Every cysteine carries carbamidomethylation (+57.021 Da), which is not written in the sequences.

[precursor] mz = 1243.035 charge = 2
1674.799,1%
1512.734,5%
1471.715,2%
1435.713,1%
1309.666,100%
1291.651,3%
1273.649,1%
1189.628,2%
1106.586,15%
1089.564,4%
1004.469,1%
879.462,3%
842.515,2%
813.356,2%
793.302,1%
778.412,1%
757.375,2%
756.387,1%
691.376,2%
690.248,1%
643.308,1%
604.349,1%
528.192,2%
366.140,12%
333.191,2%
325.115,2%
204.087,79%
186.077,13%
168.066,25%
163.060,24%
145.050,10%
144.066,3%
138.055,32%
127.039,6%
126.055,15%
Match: IN(HexNAc2Hex6)TSSGTIWK (confidence 0.90)
Modified residues: an N-glycan of composition HexNAc2Hex6 on N2
Molecular formula: C101H165N15O56
Monoisotopic mass: 2484.0525 Da
Order taken from the database: I1-N2, G6-I8, W9-K10
Peaks accounted for: 333.191 is y2, 604.349 is y5, 691.376 is y6, 778.412 is y7, 879.462 is y8, 643.308 is b7-H2O, 756.387 is b8-H2O, 757.375 is b8-NH3, 138.055 is HexNAc fragment, 144.066 is HexNAc fragment, 168.066 is HexNAc-2H2O, 186.077 is HexNAc-H2O, 204.087 is HexNAc, 366.140 is HexHexNAc, 528.192 is Hex2HexNAc, 1106.586 is Y0, 1309.666 is Y1, 1512.734 is Y2, 1674.799 is Y3

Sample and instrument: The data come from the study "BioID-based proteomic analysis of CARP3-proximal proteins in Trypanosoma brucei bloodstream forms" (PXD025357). organism=Trypanosoma brucei. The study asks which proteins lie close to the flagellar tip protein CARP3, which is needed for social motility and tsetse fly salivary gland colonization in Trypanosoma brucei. Conditions of this sample: material: cells; time: bloodstream form. Proteins were cut into peptides with trypsin. Instrument for these spectra: Q Exactive. Fragment peaks have been charge-reduced to 1+ wherever their charge could be determined.